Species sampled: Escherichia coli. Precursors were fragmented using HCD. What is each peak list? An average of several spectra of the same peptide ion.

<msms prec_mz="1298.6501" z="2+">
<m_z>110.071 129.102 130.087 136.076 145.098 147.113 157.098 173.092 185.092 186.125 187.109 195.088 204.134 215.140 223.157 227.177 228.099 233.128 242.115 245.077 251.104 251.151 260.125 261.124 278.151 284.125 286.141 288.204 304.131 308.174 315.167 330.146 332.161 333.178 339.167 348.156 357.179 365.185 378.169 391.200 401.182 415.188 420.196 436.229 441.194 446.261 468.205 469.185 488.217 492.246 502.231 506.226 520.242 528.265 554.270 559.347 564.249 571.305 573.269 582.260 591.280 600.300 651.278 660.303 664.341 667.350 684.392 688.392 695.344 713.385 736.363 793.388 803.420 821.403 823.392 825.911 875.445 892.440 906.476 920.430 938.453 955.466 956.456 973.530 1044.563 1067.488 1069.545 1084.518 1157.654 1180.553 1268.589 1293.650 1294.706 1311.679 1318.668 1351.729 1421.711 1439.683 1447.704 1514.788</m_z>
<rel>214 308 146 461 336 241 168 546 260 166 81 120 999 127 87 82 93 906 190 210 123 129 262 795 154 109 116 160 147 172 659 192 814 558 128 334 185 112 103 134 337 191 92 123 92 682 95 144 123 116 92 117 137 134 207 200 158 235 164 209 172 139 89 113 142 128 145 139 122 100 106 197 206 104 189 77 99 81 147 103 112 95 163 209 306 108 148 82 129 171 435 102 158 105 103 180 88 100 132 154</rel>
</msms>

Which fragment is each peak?
110.071 [immonium H] | 129.102 [y1-H2O] | 130.087 [y1-NH3] | 136.076 [immonium Y] | 145.098 [a2] | 147.113 [y1] | 157.098 [int. SP-CO] | 173.092 [b2] | 185.092 [int. SP] | 186.125 [y2-H2O] | 187.109 [y2-NH3] | 195.088 [int. GH] | 204.134 [y2] | 223.157 [int. HI-CO] | 227.177 [int. IL] | 233.128 [int. PY-CO] | 242.115 [b3-H2O] | 245.077 [int. DE] | 251.104 [int. SY] | 251.151 [int. HI] | 260.125 [b3] | 261.124 [int. PY] | 286.141 [int. GID] | 308.174 [int. GHI] | 315.167 [y3-H2O] | 330.146 [int. SPY-H2O] | 332.161 [int. PYA] | 333.178 [y3] | 339.167 [b4-H2O] | 348.156 [int. SPY] | 357.179 [b4] | 415.188 [int. GIDE] | 446.261 [y4] | 492.246 [a5] | 502.231 [b5-H2O] | 520.242 [b5] | 559.347 [y5] | 573.269 [b6-H2O] | 582.260 [int. PYASY] | 591.280 [b6] | 660.303 [b7-H2O] | 688.392 [y6] | 695.344 [int. PYASYL] | 803.420 [y7] | 973.530 [y9] | 1044.563 [y10] | 1157.654 [y11] | 1294.706 [y12] | 1351.729 [y13] | 1514.788 [y14]

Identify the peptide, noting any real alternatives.
* TASPYASYLQYGHIAGIDEILEGK | high

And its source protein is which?
Periplasmic oligopeptide-binding protein OppA (oppA, P23843), residues 131 to 154.

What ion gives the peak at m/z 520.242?
Peak at m/z 520.242, assigned b5: the first 5 residues (TASPY), charge 1+.

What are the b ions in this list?
b2, b3, b4, b5 and b6.

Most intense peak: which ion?
m/z 204.134 is identified as y2, representing the last 2 residues (GK), charge 1+.